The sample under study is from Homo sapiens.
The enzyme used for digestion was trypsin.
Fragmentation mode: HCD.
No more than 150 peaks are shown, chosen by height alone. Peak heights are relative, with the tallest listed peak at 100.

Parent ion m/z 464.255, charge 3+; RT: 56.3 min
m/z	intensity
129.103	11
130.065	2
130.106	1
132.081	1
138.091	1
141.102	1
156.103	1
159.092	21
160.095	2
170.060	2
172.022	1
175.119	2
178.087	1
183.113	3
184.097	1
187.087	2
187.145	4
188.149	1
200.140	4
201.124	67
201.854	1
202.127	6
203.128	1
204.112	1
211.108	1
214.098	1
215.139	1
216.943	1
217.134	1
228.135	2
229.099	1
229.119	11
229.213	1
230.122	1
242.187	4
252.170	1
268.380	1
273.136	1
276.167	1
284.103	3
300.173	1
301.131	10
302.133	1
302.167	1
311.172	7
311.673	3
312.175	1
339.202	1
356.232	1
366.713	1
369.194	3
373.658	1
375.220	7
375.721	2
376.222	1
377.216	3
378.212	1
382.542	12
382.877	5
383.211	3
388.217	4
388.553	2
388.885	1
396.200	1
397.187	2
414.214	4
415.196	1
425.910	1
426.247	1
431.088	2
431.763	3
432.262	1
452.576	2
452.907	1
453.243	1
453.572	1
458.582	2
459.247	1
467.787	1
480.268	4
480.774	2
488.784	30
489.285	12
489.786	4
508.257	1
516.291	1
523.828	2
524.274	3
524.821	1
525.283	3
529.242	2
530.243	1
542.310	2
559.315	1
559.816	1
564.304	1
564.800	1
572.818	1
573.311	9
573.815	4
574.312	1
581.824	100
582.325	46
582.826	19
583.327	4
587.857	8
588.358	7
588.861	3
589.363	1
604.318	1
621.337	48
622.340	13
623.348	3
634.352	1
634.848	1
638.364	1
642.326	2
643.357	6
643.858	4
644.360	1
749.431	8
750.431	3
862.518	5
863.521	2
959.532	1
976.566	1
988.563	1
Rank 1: N(+0.98)LWNLKPFTTR
Est. probability: 0.99
Mods: deamidation on N1 | Calculated mass: 1389.7405 Da | Protein match: Signal transducer and activator of transcription 5A (STAT5A, P42229) | Position in protein: 639-649 | Species: Homo sapiens
Fragment annotation: 581.824 (y9++); 201.124 (a2); 621.337 (y5); 582.325 (y9++ M+1); 488.784 (y8++); 159.092 (imm(W)); 582.826 (y9++ M+2); 622.340 (y5 M+1); 489.285 (y8++ M+1); 229.119 (b2); 301.131 (int WN); 573.311 (y9-NH3++); 749.431 (y6); 311.172 (y5++); 375.220 (y6++); 202.127 (a2 M+1); 862.518 (y7); 573.815 (y9-NH3++ M+1); 388.217 (y9+++); 489.786 (y8++ M+2); 414.214 (int LWN); 242.187 (int LK); 480.268 (y8-NH3++); 583.327 (y9++ M+3); 200.140 (int NL-CO); 623.348 (y5 M+2); 377.216 (y3); 431.763 (y7++); 750.431 (y6 M+1); 311.673 (y5++ M+1); 388.553 (y9+++ M+1); 375.721 (y6++ M+1); 458.582 (precursor-NH3+++); 228.135 (int NL); 529.242 (b4); 863.521 (y7 M+1); 542.310 (int WNLK); 175.119 (y1); 480.774 (y8-NH3++ M+1); 160.095 (imm(W) M+1); 642.326 (b5); 397.187 (b3-H2O); 415.196 (b3); 302.133 (int WN M+1); 976.566 (y8); 638.364 (y10++); 574.312 (y9-NH3++ M+2); 302.167 (y5-H2O++); 388.885 (y9+++ M+2); 426.247 (y10+++ M+1); 300.173 (int LW); 530.243 (b4 M+1); 276.167 (y2); 572.818 (y9-H2O++); 959.532 (y8-NH3); 432.262 (y7++ M+1); 376.222 (y6++ M+2); 425.910 (y10+++); 230.122 (b2 M+1); 211.108 (b2-H2O); 312.175 (y5++ M+2); 356.232 (int NLK); 273.136 (int WN-CO); 203.128 (a2 M+2)